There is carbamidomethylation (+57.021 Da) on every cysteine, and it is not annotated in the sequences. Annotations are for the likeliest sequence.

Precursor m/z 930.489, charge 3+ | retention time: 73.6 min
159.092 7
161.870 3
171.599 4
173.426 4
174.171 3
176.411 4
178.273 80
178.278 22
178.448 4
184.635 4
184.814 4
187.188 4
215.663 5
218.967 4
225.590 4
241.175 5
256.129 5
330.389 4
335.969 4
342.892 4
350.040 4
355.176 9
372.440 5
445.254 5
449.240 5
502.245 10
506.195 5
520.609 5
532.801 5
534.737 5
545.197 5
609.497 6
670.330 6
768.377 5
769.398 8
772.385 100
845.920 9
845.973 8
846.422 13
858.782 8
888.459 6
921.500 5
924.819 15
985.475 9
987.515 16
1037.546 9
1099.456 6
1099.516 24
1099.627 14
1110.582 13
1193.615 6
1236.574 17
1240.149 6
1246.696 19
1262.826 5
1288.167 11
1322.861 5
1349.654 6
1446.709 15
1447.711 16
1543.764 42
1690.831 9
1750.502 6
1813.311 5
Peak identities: 670.33 y5 | 769.40 y6 | 985.48 y8 | 1099.52 y9 | 1236.57 y10 | 1349.65 y11 | 1446.71 y12 | 1543.76 y13 | 772.39 y13^2 | 1690.83 y14 | 845.92 y14^2 | 987.52 y17^2 | 1110.58 y19^2 | 858.78 y22^3 | 1099.63 b10 | 1246.70 b11 | 845.97 b15^2 | 924.82 p-NH3^3 | 256.13 int. SPA | 355.18 int. PAW | 445.25 int. PPLH | 502.25 int. PAWF | 159.09 imm W | 846.42 y14^2 M+1 | 1447.71 y12 M+1
Shortlist:
- KSPAWFVGLLFPPLHNSEVGFYQR: probable
Modifications: none
Intensity explained: 59%
Cleavages seen: 12 of 23

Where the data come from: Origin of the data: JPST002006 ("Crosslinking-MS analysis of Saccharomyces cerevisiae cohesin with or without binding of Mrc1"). Source organism: Saccharomyces cerevisiae. Crosslinking mass spectrometry of purified Saccharomyces cerevisiae cohesin mixed with the replication fork factors Tof1-Csm3 and Chl1, with or without Mrc1, was used to map direct protein contacts between replisome components and cohesin. Crosslinked peptides were enriched by size exclusion chromatography fractionation before LC-MS. Sample conditions: material: purified proteins (cohesin, Tof1-Csm3, Chl1); treatment: with Mrc1; extract: size exclusion chromatography crosslink enrichment; fraction: SEC fraction 7. Protease for the digest: trypsin. Instrument: Orbitrap Fusion Lumos.